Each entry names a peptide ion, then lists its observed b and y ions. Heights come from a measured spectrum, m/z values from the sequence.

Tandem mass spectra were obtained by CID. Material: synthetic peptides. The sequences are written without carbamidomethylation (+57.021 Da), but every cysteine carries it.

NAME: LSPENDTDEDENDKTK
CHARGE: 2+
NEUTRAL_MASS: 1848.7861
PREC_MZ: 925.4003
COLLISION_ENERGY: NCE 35
m/e | Int. % | Ion
376.255 | 2 | y3
491.282 | 2 | y4
605.325 | 3 | y5
655.273 | 1 | y11^2
656.289 | 2 | b6
712.295 | 8 | y12^2
734.368 | 7 | y6
757.336 | 1 | b7
825.342 | 100 | y14^2
849.395 | 4 | y7
852.348 | 2 | b15^2
868.858 | 7 | y15^2
872.363 | 4 | b8
978.437 | 9 | y8
1093.464 | 4 | y9
1116.433 | 3 | b10
1194.512 | 10 | y10
1309.539 | 3 | y11
1423.582 | 5 | y12
1474.545 | 2 | b13
1602.640 | 1 | b14
1649.677 | 1 | y14

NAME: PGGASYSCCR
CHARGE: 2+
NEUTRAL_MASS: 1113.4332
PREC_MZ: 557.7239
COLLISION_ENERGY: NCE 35
m/e | Int. % | Ion
175.119 | 2 | y1
212.103 | 23 | b3
283.140 | 36 | b4
335.150 | 16 | y2
370.172 | 18 | b5
373.141 | 2 | y5^2
416.657 | 4 | y6^2
480.687 | 4 | y8^2
495.180 | 24 | y3
509.197 | 3 | y9^2
533.235 | 8 | b6
582.212 | 86 | y4
620.267 | 4 | b7
745.276 | 60 | y5
832.308 | 100 | y6
903.345 | 17 | y7
940.329 | 2 | b9
960.366 | 42 | y8
1017.388 | 37 | y9

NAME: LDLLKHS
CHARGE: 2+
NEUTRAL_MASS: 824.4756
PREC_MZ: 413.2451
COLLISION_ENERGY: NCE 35
m/e | Int. % | Ion
229.118 | 60 | b2
243.109 | 33 | y2
292.194 | 4 | b5^2
299.190 | 98 | y5^2
342.202 | 33 | b3
356.703 | 51 | y6^2
360.724 | 49 | b6^2
371.204 | 31 | y3
455.286 | 9 | b4
484.288 | 48 | y4
583.381 | 5 | b5
597.372 | 100 | y5
712.399 | 31 | y6
720.440 | 4 | b6

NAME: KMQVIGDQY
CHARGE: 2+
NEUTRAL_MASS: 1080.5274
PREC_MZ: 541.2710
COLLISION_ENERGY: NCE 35
m/e | Int. % | Ion
182.081 | 11 | y1
244.138 | 1 | b4^2
260.143 | 2 | b2
310.140 | 8 | y2
386.705 | 2 | b7^2
388.201 | 9 | b3
425.167 | 3 | y3
450.734 | 12 | b8^2
482.188 | 46 | y4
487.270 | 34 | b4
595.272 | 27 | y5
600.354 | 100 | b5
657.375 | 6 | b6
694.341 | 9 | y6
772.402 | 14 | b7
822.399 | 3 | y7
900.461 | 33 | b8

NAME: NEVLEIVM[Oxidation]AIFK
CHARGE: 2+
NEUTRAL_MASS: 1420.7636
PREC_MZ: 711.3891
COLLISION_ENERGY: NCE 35
m/e | Int. % | Ion
244.093 | 20 | b2
294.181 | 38 | y2
343.161 | 59 | b3
407.265 | 15 | y3
456.245 | 21 | b4
478.302 | 29 | y4
540.312 | 2 | y9^2
585.288 | 22 | b5
589.846 | 5 | y10^2
625.338 | 42 | y5
654.368 | 2 | y11^2
698.372 | 34 | b6
724.406 | 65 | y6
797.440 | 19 | b7
837.490 | 46 | y7
944.476 | 19 | b8
966.533 | 82 | y8
1015.513 | 22 | b9
1079.617 | 100 | y9
1128.597 | 66 | b10
1178.685 | 36 | y10
1275.665 | 17 | b11

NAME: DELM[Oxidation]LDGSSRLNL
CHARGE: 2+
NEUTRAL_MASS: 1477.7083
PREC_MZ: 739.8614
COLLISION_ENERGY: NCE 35
m/e | Int. % | Ion
245.077 | 4 | b2
246.145 | 7 | y2
358.161 | 6 | b3
359.229 | 8 | y3
373.711 | 3 | y7^2
431.225 | 1 | y8^2
487.767 | 4 | y9^2
505.196 | 21 | b4
515.330 | 11 | y4
560.751 | 9 | b10^2
561.285 | 10 | y10^2
602.362 | 17 | y5
617.827 | 37 | y11^2
618.280 | 37 | b5
674.314 | 100 | b12^2
682.348 | 9 | y12^2
689.394 | 15 | y6
733.307 | 2 | b6
746.416 | 22 | y7
790.329 | 6 | b7
861.442 | 31 | y8
877.361 | 9 | b8
964.393 | 5 | b9
974.527 | 22 | y9
1120.494 | 25 | b10
1121.562 | 23 | y10
1233.578 | 30 | b11
1234.646 | 25 | y11

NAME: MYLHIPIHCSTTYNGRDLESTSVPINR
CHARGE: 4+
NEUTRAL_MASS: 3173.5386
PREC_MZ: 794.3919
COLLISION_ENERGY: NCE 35
m/e | Int. % | Ion
250.153 | 5 | y4^2
289.162 | 1 | y2
295.111 | 8 | b2
299.687 | 2 | y5^2
343.203 | 2 | y6^2
402.246 | 2 | y3
408.195 | 8 | b3
434.741 | 7 | b7^2
437.243 | 3 | y8^2
451.886 | 1 | b11^3
481.923 | 5 | y13^3
485.569 | 1 | b12^3
499.299 | 89 | y4
503.271 | 14 | b8^2
519.938 | 2 | y14^3
539.923 | 2 | b13^3
545.254 | 28 | b4
558.306 | 3 | y10^2
574.292 | 4 | y15^3
583.286 | 21 | b9^2
596.945 | 3 | b15^3
598.367 | 14 | y5
607.974 | 4 | y16^3
626.802 | 8 | b10^2
641.657 | 4 | y17^3
648.978 | 8 | b16^3
658.338 | 48 | b5
670.668 | 6 | y18^3
677.326 | 10 | b11^2
685.399 | 23 | y6
687.321 | 14 | b17^3
693.870 | 18 | y12^2
722.381 | 11 | y13^2
724.011 | 3 | y19^3
725.015 | 8 | b18^3
727.850 | 13 | b12^2
755.391 | 11 | b6
768.030 | 41 | b19^3
769.698 | 40 | y20^3
779.403 | 28 | y14^2
786.447 | 100 | y7
807.392 | 3 | y21^3
809.381 | 6 | b13^2
830.723 | 4 | b21^3
839.743 | 97 | y22^3
859.734 | 9 | b22^3
860.934 | 22 | y15^2
866.403 | 8 | b14^2
868.475 | 15 | b7
873.479 | 15 | y8
877.438 | 75 | y23^3
892.756 | 13 | b23^3
894.913 | 4 | b15^2
911.458 | 30 | y16^2
923.124 | 38 | y24^3
925.107 | 5 | b24^3
960.819 | 50 | y25^3
961.982 | 48 | y17^2
962.802 | 19 | b25^3
972.964 | 5 | b16^2
1000.816 | 6 | b26^3
1002.521 | 7 | y9
1005.534 | 64 | b8
1015.173 | 30 | y26^3
1030.477 | 5 | b17^2
1085.513 | 66 | y19^2
1087.020 | 30 | b18^2
1115.605 | 3 | y10
1151.541 | 11 | b19^2
1154.043 | 4 | y20^2
1195.057 | 2 | b20^2
1210.585 | 2 | y21^2
1230.632 | 2 | y11
1245.581 | 2 | b21^2
1259.111 | 37 | y22^2
1289.097 | 2 | b22^2
1315.653 | 1 | y23^2

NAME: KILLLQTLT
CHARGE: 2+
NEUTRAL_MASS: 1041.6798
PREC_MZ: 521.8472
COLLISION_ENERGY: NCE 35
m/e | Int. % | Ion
233.150 | 3 | y2
242.186 | 3 | b2
334.197 | 6 | y3
355.270 | 12 | b3
405.776 | 11 | b7^2
462.256 | 100 | y4
468.354 | 31 | b4
575.340 | 20 | y5
581.438 | 81 | b5
688.424 | 9 | y6
709.497 | 24 | b6
801.508 | 4 | y7
810.545 | 22 | b7
923.629 | 41 | b8